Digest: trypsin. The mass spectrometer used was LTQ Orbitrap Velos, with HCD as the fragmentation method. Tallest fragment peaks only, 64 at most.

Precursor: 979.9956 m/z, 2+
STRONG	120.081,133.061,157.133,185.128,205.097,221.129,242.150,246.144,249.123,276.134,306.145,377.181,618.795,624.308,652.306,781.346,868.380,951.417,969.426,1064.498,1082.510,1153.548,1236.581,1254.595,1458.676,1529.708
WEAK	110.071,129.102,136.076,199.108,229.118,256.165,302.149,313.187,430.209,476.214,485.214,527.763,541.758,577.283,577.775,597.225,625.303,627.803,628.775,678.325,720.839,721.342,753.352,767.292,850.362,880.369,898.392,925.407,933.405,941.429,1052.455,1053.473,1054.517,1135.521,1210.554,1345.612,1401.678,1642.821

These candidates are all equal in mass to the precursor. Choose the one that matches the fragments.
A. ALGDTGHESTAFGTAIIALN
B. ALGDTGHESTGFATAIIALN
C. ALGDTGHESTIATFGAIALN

Final answer: C, ALGDTGHESTIATFGAIALN. Matched b and y ions: 12 for A, 12 for B and 16 for C.

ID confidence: almost certain
Peak labels: 110.071 -> Imm-H, 120.081 -> Imm-F, 133.061 -> y1, 157.133 -> a2, 185.128 -> b2, 205.097 -> internal FG, 221.129 -> internal TF-28, 229.118 -> y2-17, 242.150 -> b3, 246.144 -> y2, 249.123 -> internal TF, 256.165 -> internal AIA, 276.134 -> internal FGA, 306.145 -> internal TFG, 313.187 -> internal GAIA, 377.181 -> internal ATFG, 476.214 -> b10-18^2+, 485.214 -> b10^2+, 541.758 -> b11^2+, 577.283 -> b12^2+, 618.795 -> b13-18^2+, 624.308 -> a7, 627.803 -> b13^2+, 652.306 -> b7, 720.839 -> b15-18^2+, 721.342 -> b15-18^2+ iso1, 753.352 -> a8, 781.346 -> b8, 850.362 -> b9-18, 868.380 -> b9, 941.429 -> a10, 951.417 -> b10-18, 969.426 -> b10, 1054.517 -> a11, 1064.498 -> b11-18, 1082.510 -> b11, 1153.548 -> b12, 1236.581 -> b13-18, 1254.595 -> b13, 1458.676 -> b15